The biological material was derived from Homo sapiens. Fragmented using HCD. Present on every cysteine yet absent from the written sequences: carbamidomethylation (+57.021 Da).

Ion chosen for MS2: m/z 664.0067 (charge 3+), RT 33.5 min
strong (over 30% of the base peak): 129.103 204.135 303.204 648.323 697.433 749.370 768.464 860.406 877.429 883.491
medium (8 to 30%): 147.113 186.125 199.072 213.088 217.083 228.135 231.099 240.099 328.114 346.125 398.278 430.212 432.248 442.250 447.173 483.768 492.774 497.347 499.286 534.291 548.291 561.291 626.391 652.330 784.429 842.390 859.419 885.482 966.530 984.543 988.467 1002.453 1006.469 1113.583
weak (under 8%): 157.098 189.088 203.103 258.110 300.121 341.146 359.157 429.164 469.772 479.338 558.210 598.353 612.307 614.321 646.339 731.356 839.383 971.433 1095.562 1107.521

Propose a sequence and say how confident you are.
1) VGIKVEAADTEQTSEEVGK	almost certain

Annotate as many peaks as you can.
147.11 = y1 | 204.14 = y2 | 303.20 = y3 | 432.25 = y4 | 561.29 = y5 | 648.32 = y6 | 749.37 = y7 | 877.43 = y8 | 1006.47 = y9 | 1107.52 = y10 | 157.10 = b2 | 398.28 = b4 | 497.35 = b5 | 626.39 = b6 | 697.43 = b7 | 768.46 = b8 | 883.49 = b9 | 442.25 = b9(2+) | 984.54 = b10 | 492.77 = b10(2+) | 1113.58 = b11 | 186.13 = y2-18 | 731.36 = y7-18 | 859.42 = y8-18 | 860.41 = y8-17 | 430.21 = y8-18(2+) | 988.47 = y9-18 | 479.34 = b5-18 | 966.53 = b10-18 | 483.77 = b10-18(2+) | 548.29 = b11-18(2+) | 129.10 = a2 | 189.09 = int. TS | 199.07 = int. DT-18 | 203.10 = int. TE-28 | 213.09 = int. TE-18 | 217.08 = int. DT | 231.10 = int. TE | 240.10 = int. EQ-18 | 258.11 = int. EQ | 328.11 = int. DTE-18 | 341.15 = int. TEQ-18 | 346.13 = int. DTE | 359.16 = int. TEQ | 447.17 = int. TSEE

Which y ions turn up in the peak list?
y1, y2, y3, y4, y5, y6, y7, y8, y9 and y10.

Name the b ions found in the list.
b2, b4, b5, b6, b7, b8, b9, b10 and b11.

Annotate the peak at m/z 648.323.
m/z: 648.323 | Ion: y6 | Description: the last 6 residues (SEEVGK), charge 1+

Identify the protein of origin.
Protein Mdm4 (MDM4, O15151), residues 251 to 269.